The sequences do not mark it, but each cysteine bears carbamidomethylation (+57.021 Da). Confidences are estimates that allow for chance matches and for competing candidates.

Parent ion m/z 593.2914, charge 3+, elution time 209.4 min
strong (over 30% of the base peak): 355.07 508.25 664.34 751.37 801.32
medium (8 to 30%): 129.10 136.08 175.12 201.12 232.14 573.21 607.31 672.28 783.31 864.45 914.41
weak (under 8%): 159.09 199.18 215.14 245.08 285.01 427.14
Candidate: QEADEVEILSGVFEGR (prob. 99%)
Modified residues: none | Chemical formula: C76H120N20O29 | Calculated monoisotopic mass: 1776.8530 Da | Precursor error: -0.4 ppm | Bond coverage: 10 of 15 | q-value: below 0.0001 | Protein: Chorismate synthase (aroC, Q88LU7) | Location: 60-75 | Taxon: Pseudomonas putida
Ions assigned: y1 (175.12), y2 (232.14), y4 (508.25), y5 (607.31), y6 (664.34), y7 (751.37), y8 (864.45), b5 (573.21), b6 (672.28), b7 (801.32), b8 (914.41), b4-NH3 (427.14), b7-H2O (783.31), LS internal (201.12), DE internal (245.08)

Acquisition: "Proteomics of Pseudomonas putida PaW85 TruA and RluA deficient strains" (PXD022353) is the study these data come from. The sample derives from Pseudomonas putida KT2440. The sample: strain: PaW85 (KT2440 isogenic); material: whole cells; genotype: wild type; medium: M9 glucose + casamino acids; time: mid-log phase. Enzyme: trypsin. The measurements were made on LTQ Orbitrap XL.